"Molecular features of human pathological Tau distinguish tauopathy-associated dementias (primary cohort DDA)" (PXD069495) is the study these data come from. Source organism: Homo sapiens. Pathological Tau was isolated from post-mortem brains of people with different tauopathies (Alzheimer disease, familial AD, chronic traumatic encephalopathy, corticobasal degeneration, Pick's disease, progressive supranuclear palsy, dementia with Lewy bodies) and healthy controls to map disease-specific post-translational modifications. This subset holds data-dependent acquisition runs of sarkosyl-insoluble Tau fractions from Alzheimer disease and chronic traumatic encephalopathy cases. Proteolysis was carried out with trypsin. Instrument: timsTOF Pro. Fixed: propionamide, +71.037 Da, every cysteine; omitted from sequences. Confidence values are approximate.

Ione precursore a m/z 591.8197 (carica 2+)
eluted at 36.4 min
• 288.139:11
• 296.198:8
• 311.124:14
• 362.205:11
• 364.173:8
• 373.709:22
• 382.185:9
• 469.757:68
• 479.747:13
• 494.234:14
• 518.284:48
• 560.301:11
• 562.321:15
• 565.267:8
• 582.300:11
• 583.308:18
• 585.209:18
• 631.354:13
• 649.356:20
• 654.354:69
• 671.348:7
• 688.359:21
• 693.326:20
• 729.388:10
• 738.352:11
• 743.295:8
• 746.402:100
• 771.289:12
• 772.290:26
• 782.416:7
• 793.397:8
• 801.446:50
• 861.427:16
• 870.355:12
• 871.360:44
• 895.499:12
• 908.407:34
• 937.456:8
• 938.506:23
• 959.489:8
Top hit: FPHLQDAQVK
Assignment confidence: 99%
Modifications: none | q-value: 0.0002 | Protein's organism: Homo sapiens | Measured neutral mass: 1181.625 Da | Order taken from the database: A7-Q8, V9-K10
Annotation:
ion	m/z
y8++	469.757
y7+	801.446
y9++	518.284
y8+	938.506
y6+	688.359
prec-NH3++	583.308
int(HLQD)	494.234
y5+	560.301
b6+	738.352
b3+	382.185
b3-H2O+	364.173
b8+	937.456
y6-NH3+	671.348